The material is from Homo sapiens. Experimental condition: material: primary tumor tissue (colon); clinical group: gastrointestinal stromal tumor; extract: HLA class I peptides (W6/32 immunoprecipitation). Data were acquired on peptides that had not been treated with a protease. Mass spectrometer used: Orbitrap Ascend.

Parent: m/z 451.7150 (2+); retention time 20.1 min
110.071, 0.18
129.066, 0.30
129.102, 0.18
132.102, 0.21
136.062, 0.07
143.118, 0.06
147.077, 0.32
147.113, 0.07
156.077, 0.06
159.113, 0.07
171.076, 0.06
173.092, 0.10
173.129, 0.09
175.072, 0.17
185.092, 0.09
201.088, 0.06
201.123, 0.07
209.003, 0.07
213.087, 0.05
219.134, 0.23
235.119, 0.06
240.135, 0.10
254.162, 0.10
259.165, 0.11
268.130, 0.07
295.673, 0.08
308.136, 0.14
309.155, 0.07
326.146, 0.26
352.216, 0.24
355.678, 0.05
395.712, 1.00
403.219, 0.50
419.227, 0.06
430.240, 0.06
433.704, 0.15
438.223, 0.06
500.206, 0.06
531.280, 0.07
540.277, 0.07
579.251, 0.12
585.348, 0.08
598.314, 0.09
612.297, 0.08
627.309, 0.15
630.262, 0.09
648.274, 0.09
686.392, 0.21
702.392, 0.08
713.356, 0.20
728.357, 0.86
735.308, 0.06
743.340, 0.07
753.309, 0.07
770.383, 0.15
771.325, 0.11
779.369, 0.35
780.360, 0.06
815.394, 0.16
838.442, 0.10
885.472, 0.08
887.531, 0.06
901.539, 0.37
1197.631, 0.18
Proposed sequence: SSTSHPSSL [high, 99%]
Calculated monoisotopic mass: 901.4141 Da | Error: +1.5 ppm | Share of listed intensity explained: 39% | Bonds covered: 7 of 8 | From protein: PDZ domain-containing protein 2 (PDZD2, O15018) | Precursor neutral mass: 901.415 Da
Matched peaks: 728.357 y7 | 403.219 y4 | 147.077 a2 | 326.146 int TSH | 219.134 y2 | 132.102 y1 | 110.071 Imm-H | 175.072 b2 | 815.394 y8 | 627.309 y6 | 308.136 int TSH-H2O | 579.251 b6-H2O | 771.325 b8 | 540.277 y5 | 201.123 y2-H2O | 753.309 b8-H2O | 500.206 b5 | 355.678 y7-H2O(2+)